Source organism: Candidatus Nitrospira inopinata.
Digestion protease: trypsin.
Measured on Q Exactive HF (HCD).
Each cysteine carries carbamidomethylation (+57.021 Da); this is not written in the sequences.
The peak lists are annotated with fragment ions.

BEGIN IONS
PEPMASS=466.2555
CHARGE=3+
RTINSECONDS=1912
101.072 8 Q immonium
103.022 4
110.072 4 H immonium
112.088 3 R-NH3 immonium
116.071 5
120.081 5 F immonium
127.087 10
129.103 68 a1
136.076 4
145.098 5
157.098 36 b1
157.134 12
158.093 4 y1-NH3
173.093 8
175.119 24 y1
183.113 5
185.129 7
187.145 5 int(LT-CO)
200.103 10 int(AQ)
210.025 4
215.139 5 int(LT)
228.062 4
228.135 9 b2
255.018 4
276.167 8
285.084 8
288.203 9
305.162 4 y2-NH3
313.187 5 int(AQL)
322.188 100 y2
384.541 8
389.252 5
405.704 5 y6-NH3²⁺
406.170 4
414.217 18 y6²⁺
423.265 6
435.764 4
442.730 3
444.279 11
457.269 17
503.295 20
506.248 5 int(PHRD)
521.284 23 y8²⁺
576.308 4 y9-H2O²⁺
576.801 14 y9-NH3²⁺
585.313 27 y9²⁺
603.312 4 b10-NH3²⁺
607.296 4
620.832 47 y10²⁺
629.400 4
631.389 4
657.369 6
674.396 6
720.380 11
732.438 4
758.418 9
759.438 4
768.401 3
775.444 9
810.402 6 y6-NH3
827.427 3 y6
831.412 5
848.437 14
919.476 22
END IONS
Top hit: (+43.01)-LAQLTPHRDFR
ID confidence: strong, 85%
Modifications: carbamylation on the N-terminus
Chemical formula: C61H97N21O17
Calculated mass: 1395.7371 Da
Error: +5.4 ppm
Intensity explained: 61%
Bonds covered: 6 of 10
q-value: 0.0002
From protein: Uncharacterized 37.6 kDa protein in cld 5'region (NITINOP_1650, A0A0S4KQA8)
Location: 51-61
Organism: Candidatus Nitrospira
Order not shown by the fragments: L4-T5, P6-D9